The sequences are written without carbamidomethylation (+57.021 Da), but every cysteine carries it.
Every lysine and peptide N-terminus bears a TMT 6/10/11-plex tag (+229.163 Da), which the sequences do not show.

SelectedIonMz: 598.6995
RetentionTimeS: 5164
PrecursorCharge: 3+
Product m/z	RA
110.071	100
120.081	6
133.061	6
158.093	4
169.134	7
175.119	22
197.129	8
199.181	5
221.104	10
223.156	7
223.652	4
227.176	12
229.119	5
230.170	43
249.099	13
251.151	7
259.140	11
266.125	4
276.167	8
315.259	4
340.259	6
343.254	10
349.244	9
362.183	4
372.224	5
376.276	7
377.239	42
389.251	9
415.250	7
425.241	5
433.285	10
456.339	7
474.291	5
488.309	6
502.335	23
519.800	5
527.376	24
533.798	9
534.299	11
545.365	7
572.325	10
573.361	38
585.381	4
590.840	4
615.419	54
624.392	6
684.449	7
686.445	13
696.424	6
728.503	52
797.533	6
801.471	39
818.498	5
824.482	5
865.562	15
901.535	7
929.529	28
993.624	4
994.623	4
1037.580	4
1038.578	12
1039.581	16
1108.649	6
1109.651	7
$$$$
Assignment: FPVIDQHLLLITR
Match probability: 0.99
Modifications: only the fixed ones
Molecular formula: C82[13C]4H141N20[15N]O20
Calculated mass: 1793.0766 Da
Cleavages seen: 12 of 12
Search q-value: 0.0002
Protein: 5',5'''-P-1,P-4-tetraphosphate phosphorylase II-like (Synpcc7942_1600, Q31MT9)
Location: 86-98
Precursor neutral mass: 1793.077 Da
Order taken from the database: none
Assignments:
110.071,Imm-H
120.081,Imm-F
158.093,y1-NH3
169.134,int(PV-CO)
175.119,y1
197.129,int(PV)
199.181,int(LL-CO)
223.156,int(HL-CO)
227.176,int(LL)
229.119,int(ID)
230.170,whole tag
251.151,int(HL)
259.140,y2-NH3
266.125,int(QH)
276.167,y2
340.259,int(LLL)
349.244,a1
372.224,y3-NH3
377.239,b1
389.251,y3
425.241,int(PVID)
433.285,y7^2+
474.291,b2
488.309,y8-H2O^2+
502.335,y4
533.798,b7^2+
534.299,b7^2+ iso1
545.365,a3
573.361,b3
615.419,y5
686.445,b4
728.503,y6
801.471,b5
865.562,y7
901.535,a6
929.529,b6
993.624,y8
994.623,y8 iso1
1108.649,y9
1109.651,y9 iso1

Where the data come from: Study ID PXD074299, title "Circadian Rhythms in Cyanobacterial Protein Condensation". Source organism: Synechococcus elongatus PCC 7942 = FACHB-805. Conditions of this sample: strain: PCC 7942; time: dusk; extract: insoluble pellet fraction. Proteolytic enzyme: trypsin. Spectra were recorded on Orbitrap Fusion Lumos using HCD fragmentation.